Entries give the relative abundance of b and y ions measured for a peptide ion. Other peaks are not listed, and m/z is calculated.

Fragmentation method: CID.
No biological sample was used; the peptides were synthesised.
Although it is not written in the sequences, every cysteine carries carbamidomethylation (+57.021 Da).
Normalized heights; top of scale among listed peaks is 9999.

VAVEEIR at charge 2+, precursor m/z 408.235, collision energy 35
<peaks>
171.113 | 3701 = b2
175.119 | 300 = y1
270.181 | 1300 = b3
288.203 | 800 = y2
323.182 | 3501 = y5 2+
358.701 | 200 = y6 2+
399.224 | 1700 = b4
417.246 | 1100 = y3
528.266 | 400 = b5
546.288 | 4199 = y4
641.350 | 200 = b6
645.357 | 9999 = y5
716.394 | 1300 = y6
</peaks>

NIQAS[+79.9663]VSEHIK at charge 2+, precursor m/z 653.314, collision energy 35
<peaks>
228.134 | 1899 = b2
260.197 | 600 = y2
307.169 | 100 = y5 2+
356.193 | 2800 = b3
397.256 | 2400 = y3
427.230 | 2199 = b4
440.202 | 1100 = y7 2+
475.721 | 200 = y8 2+
523.719 | 700 = b9 2+
526.298 | 2300 = y4
539.750 | 2199 = y9 2+
580.261 | 1400 = b10 2+
594.228 | 700 = b5
596.292 | 9999 = y10 2+
613.330 | 8700 = y5
693.297 | 400 = b6
712.399 | 2700 = y6
780.329 | 500 = b7
879.397 | 3300 = y7
909.371 | 200 = b8
950.434 | 4299 = y8
1046.430 | 1300 = b9
1078.493 | 400 = y9
1159.514 | 2099 = b10
</peaks>

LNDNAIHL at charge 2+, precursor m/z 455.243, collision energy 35
<peaks>
228.134 | 3000 = b2
269.161 | 1100 = y2
343.161 | 300 = b3
382.245 | 800 = y3
389.696 | 600 = b7 2+
398.701 | 300 = y7 2+
528.241 | 300 = b5
567.325 | 1300 = y5
641.325 | 300 = b6
682.352 | 9999 = y6
778.384 | 100 = b7
</peaks>